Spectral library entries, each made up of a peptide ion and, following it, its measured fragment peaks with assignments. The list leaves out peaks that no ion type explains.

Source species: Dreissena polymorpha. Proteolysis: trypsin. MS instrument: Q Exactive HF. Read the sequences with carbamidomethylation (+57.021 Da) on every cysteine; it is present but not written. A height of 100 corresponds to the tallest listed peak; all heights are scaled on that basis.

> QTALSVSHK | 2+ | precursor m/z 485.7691
84.04 13 imm Q-NH3
84.08 64 imm K-NH3
86.10 100 imm L/I
101.07 10 a1
110.07 71 imm H
129.10 70 y1-H2O
130.09 14 y1-NH3
147.11 19 y1
225.10 20 int. SH
283.14 12 b3-H2O
284.17 10 y2
371.20 17 y3
470.27 12 y4
476.76 18 prec-H2O++
557.30 58 y5
670.38 12 y6
P(correct): 99%